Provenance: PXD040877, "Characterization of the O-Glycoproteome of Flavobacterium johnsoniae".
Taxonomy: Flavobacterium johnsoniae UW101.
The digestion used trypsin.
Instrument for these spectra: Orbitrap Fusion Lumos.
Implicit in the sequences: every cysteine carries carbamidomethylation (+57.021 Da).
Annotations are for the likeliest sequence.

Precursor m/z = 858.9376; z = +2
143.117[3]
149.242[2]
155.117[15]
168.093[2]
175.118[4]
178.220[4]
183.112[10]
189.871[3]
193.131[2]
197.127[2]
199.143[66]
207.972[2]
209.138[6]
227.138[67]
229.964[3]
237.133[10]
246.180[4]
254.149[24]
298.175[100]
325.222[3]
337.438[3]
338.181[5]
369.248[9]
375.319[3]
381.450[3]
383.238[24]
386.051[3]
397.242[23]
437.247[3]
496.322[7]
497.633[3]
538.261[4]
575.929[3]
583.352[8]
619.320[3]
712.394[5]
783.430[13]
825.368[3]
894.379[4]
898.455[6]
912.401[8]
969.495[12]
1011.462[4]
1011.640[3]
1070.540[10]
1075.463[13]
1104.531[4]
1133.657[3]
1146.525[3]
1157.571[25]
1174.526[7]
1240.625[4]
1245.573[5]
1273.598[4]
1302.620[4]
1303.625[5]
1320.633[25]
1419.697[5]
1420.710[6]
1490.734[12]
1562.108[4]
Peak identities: a2 199.143; int HV-CO 209.138; b2 227.138; int HV 237.133; y2 246.180; b3 298.175; int SLH 338.181; a4 369.248; y3 383.238; b4 397.242; int SLHV 437.247; y4 496.322; y5 583.352; y6 712.394; y7 783.430; y8 898.455; y9 969.495; y10 1070.540; y11 1157.571; y12-H2O 1302.620; y12-H2O isotope 1303.625; y12 1320.633; y13 1419.697; y13 isotope 1420.710; y14 1490.734
Peptide matches:
  [+26.0157]-TVAVYSTADAESLHVK [probable, 85%]
  other [outside chance, 15%]
Mods: an acetaldehyde adduct on the N-terminus; Monoisotopic mass: 1715.8730 Da; Explained intensity: 73%; Cleavages seen: 13 of 15; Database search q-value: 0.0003; From protein: Biotin carboxylase (Fjoh_0644, A5FM87)